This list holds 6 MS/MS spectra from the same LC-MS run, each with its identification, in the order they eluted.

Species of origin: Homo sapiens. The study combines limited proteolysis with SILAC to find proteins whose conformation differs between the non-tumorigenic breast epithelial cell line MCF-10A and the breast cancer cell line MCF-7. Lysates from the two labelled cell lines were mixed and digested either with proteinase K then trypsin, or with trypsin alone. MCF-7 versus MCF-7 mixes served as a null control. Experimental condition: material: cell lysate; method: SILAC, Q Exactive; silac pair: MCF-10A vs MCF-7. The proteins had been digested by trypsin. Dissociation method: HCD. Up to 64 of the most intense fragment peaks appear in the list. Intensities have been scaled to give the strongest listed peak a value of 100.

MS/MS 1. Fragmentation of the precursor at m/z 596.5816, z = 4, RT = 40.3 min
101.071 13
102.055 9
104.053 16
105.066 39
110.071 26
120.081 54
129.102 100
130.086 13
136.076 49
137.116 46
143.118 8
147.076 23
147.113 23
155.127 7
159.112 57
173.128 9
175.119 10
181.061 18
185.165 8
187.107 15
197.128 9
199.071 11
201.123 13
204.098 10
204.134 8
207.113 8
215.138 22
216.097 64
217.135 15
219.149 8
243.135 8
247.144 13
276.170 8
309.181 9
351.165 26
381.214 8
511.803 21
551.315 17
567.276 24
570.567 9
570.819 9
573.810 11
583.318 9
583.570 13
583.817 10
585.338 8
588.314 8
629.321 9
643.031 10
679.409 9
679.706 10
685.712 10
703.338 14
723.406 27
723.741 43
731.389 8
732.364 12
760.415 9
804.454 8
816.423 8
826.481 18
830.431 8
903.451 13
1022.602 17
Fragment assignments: 147.113 y1 +K, 381.214 y3 +SF, 551.315 y5 +AV, 679.409 y6 +K, 826.481 y7 +F, 1022.602 y9 +PV, 511.803 y9++, 585.338 y10++ +F, 685.712 y17+++, 723.406 y18+++ +L, 216.097 b2 +SQ, 129.102 y1-H2O, 130.086 y1-NH3, 276.170 y2-H2O, 199.071 b2-NH3, 101.071 imm(Q), 102.055 imm(E), 120.081 imm(F), 723.741 y18+++ M+1
Call: SQLEEKENKKFPVFKAVSFK - 0.90

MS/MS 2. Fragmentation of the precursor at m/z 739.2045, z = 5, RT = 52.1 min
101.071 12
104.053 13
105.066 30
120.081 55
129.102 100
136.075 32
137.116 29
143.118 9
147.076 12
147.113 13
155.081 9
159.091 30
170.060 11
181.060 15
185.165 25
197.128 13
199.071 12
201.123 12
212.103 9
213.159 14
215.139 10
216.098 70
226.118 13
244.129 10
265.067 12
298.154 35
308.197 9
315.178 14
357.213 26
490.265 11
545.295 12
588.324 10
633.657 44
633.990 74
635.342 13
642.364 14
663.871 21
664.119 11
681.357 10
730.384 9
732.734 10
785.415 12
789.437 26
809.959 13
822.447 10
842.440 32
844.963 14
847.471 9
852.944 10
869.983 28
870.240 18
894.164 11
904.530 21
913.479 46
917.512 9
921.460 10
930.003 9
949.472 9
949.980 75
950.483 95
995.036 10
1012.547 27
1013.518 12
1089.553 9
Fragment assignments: 147.113 y1 +K, 785.415 y6, 842.440 y7 +G, 913.479 y8 +A, 1012.547 y9 +V, 844.963 y15++, 930.003 y17++ +AV, 216.098 b2 +SQ, 681.357 b11++, 852.944 b14++ +PVF, 635.342 b16+++ +KA, 129.102 y1-H2O, 199.071 b2-NH3, 101.071 imm(Q), 120.081 imm(F), 136.075 imm(Y)
Call: SQLEEKENKKFPVFKAVSFKSQVVAGTNYFIK via the M+1 peak - 0.90

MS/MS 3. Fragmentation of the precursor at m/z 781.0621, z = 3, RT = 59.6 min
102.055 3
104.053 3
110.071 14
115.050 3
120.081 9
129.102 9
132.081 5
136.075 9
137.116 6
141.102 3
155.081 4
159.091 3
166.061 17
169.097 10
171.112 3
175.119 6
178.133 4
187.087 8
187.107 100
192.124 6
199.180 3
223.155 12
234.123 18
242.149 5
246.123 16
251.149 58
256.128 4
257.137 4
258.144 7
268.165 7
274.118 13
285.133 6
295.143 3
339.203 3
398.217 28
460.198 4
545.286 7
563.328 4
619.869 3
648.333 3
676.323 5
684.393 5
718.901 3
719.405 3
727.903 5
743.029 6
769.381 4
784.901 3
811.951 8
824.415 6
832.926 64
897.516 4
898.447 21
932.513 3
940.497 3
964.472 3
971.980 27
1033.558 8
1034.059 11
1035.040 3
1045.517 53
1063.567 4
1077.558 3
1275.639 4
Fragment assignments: 175.119 y1 +R, 832.926 y15++, 898.447 y16++ +M, 971.980 y17++ +F, 1045.517 y18++ +F, 743.029 y19+++ +H, 251.149 b2 +LH, 398.217 b3 +F, 545.286 b4 +F, 676.323 b5 +M, 1275.639 y11-NH3, 824.415 y15-NH3++, 223.155 a2, 648.333 a5, 141.102 AP-CO internal, 155.081 PG internal, 169.097 AP internal, 257.137 HF-CO internal, 285.133 HF internal, 295.143 FF internal, 104.053 imm(M), 110.071 imm(H), 120.081 imm(F), 136.075 imm(Y)
Call: LHFFMPGFAPLTSRGSQQYR via the M+1 peak - 0.90

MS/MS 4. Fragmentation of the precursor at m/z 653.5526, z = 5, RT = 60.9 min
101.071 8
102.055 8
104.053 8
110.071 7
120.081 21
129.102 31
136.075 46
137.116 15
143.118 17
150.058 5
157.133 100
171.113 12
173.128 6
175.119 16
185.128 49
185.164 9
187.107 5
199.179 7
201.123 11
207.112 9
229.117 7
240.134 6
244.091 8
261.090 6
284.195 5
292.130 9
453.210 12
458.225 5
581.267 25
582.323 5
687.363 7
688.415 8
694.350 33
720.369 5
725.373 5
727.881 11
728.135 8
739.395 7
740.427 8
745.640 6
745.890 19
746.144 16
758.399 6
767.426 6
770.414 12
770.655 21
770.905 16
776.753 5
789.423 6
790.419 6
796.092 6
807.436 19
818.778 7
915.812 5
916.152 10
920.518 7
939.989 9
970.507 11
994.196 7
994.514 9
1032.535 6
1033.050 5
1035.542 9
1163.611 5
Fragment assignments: 175.119 y1 +R, 453.210 y3 +YD, 581.267 y4 +Q, 694.350 y5 +I, 807.436 y6 +L, 920.518 y7 +I, 1035.542 y8 +D, 582.323 y9++ +K, 767.426 y12++ +KEI, 1163.611 y19++, 818.778 y20+++ +K, 915.812 y22+++ +YQ, 185.128 b2 +AL, 284.195 b3 +V, 789.423 y6-H2O, 157.133 a2, 143.118 VA-CO internal, 171.113 VA internal, 201.123 DI-CO internal, 229.117 DI internal, 292.130 YQ internal, 101.071 imm(Q), 102.055 imm(E), 136.075 imm(Y), 790.419 y6-H2O M+1, 916.152 y22+++ M+1
Call: ALVAYYQKYVDEASKKEIKDILIQYDR via the M+1 peak - 0.90

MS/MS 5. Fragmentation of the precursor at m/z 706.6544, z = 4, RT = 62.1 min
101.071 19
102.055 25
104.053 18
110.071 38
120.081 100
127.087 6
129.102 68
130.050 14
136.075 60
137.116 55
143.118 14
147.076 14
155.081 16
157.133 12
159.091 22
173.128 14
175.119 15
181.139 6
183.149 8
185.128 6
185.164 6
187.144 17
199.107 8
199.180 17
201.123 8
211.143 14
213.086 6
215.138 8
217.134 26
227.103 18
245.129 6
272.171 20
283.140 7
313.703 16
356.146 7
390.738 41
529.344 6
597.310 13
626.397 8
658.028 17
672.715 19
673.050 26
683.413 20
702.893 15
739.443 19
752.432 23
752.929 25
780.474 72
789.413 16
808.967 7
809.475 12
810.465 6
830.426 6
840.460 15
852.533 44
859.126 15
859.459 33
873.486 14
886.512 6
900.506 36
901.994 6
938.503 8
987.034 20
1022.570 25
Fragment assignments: 175.119 y1 +R, 529.344 y5, 626.397 y6 +P, 313.703 y6++, 683.413 y7 +G, 780.474 y8 +P, 390.738 y8++, 702.893 y13++, 752.432 y14++ +V, 808.967 y15++ +L, 873.486 y16++ +E, 658.028 y18+++ +PE, 739.443 b7, 852.533 b8 +L, 900.506 b16++, 1022.570 b18++ +PF, 199.180 a2, 127.087 PG-CO internal, 155.081 PG internal, 157.133 LA-CO internal, 183.149 LP-CO internal, 185.128 LA internal, 199.107 PE-CO internal, 211.143 LP internal, 217.134 PF-CO internal, 227.103 PE internal, 245.129 PF internal, 356.146 PEE internal, 102.055 imm(E), 110.071 imm(H), 120.081 imm(F), 752.929 y14++ M+1, 809.475 y15++ M+1
Call: ILGRELGLPEELVSRHPFPGPGLAIR - 0.90

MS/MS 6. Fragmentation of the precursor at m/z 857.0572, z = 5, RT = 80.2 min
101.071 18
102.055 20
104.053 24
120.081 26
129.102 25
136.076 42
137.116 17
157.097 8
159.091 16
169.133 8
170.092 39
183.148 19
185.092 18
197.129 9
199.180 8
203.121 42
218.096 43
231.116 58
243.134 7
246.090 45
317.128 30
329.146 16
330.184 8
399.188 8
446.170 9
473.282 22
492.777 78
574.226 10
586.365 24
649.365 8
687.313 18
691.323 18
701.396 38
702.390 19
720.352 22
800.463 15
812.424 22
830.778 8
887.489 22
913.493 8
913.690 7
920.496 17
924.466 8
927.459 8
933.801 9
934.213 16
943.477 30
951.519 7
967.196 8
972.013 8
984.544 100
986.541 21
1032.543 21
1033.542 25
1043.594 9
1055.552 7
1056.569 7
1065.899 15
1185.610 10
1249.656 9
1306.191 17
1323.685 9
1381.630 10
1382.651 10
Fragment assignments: 473.282 y4, 586.365 y5 +I, 701.396 y6 +D, 800.463 y7 +V, 887.489 y8 +S, 984.544 y9 +P, 492.777 y9++, 246.090 b2 +NM, 317.128 b3 +A, 446.170 b4 +E, 574.226 b5 +Q, 687.313 b6 +I, 218.096 a2, 157.097 PS-CO internal, 185.092 PS internal, 243.134 EI internal, 329.146 AEQ internal, 399.188 PSVD internal, 101.071 imm(Q), 102.055 imm(E), 104.053 imm(M), 136.076 imm(Y)
Call: NMAEQIIQEIYSQIQSKKKILATPPQEDAPSVDIANIR via the M+1 peak - 0.85